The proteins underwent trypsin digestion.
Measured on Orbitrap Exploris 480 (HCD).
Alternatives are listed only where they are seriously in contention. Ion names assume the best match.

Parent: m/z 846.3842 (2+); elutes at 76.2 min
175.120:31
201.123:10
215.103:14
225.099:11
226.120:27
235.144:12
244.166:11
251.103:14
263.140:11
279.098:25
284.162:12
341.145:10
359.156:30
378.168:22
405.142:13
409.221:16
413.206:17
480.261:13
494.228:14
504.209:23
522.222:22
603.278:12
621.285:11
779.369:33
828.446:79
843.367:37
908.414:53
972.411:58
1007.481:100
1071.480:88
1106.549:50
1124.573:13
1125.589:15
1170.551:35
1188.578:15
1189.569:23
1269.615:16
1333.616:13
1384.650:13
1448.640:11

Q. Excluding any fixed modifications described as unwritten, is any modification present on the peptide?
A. Yes. The peptide carries the following: oxidation on M10.

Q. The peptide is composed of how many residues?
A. It contains 15 residues.

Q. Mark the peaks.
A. 175.120 (y(1)), 409.221 (y(3)), 480.261 (y(4)), 843.367 (y(7)), 972.411 (y(8)), 1071.480 (y(9)), 1170.551 (y(10)), 1333.616 (y(11)), 1448.640 (y(12)), 359.156 (b(4)), 522.222 (b(5)), 621.285 (b(6)), 779.369 (y(7)-CH4SO), 908.414 (y(8)-CH4SO), 1007.481 (y(9)-CH4SO), 1106.549 (y(10)-CH4SO), 1269.615 (y(11)-CH4SO), 1384.650 (y(12)-CH4SO), 226.120 (b(3)-H2O), 341.145 (b(4)-H2O), 504.209 (b(5)-H2O), 603.278 (b(6)-H2O), 494.228 (a(5)), 215.103 (internal VD), 235.144 (internal YV-CO), 251.103 (internal DY-CO), 263.140 (internal YV), 279.098 (internal DY), 378.168 (internal VDY)

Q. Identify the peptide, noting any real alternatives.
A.
#1 GSVDYVVESM(ox)EASFR - 99%

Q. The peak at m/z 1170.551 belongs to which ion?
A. m/z 1170.551 is assigned as y(10), that is, the last 10 residues (VVESMEASFR), charge 1+.

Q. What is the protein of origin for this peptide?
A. Translocon-associated protein subunit alpha (778461, A0A8R2QW39), residues 101 to 115.

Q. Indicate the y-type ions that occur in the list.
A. y1, y3, y4, y7, y8, y9, y10, y11 and y12.